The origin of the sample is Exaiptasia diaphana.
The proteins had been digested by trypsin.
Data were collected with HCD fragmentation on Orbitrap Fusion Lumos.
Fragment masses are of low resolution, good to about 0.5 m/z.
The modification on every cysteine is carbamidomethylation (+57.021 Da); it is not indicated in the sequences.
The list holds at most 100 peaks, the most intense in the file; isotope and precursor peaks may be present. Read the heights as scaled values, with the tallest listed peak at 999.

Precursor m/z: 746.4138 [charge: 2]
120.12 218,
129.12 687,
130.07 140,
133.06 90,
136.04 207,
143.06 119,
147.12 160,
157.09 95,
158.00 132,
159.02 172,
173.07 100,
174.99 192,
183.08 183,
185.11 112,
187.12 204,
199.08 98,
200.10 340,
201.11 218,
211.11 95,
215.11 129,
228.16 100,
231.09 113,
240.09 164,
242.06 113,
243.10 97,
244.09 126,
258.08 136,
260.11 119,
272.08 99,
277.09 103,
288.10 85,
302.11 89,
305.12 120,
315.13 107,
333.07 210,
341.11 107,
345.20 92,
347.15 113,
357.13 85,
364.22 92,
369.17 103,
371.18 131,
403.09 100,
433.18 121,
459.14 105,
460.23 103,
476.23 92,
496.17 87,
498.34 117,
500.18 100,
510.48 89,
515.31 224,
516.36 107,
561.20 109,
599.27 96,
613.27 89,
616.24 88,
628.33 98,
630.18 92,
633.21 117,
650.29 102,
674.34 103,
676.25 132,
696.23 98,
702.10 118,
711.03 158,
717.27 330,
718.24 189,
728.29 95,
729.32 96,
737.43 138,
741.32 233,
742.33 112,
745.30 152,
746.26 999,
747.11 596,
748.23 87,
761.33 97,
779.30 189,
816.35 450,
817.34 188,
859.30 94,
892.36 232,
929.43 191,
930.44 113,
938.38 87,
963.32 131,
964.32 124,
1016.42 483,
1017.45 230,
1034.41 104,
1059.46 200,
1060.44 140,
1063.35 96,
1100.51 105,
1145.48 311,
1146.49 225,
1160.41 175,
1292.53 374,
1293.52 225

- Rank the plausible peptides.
  AKFESLVSDLINR [0.99]

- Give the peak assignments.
  174.99 = y1, 515.31 = y4, 630.18 = y5, 717.27 = y6, 816.35 = y7, 929.43 = y8, 1016.42 = y9, 1145.48 = y10, 1292.53 = y11, 711.03 = y12^2, 200.10 = b2, 347.15 = b3, 476.23 = b4, 676.25 = b6, 158.00 = y1-NH3, 272.08 = y2-NH3, 613.27 = y5-NH3, 183.08 = b2-NH3, 459.14 = b4-NH3, 737.43 = parent-H2O^2, 120.12 = imm F, 718.24 = y6 iso1, 817.34 = y7 iso1, 930.44 = y8 iso1, 1017.45 = y9 iso1, 1146.49 = y10 iso1, 1293.52 = y11 iso1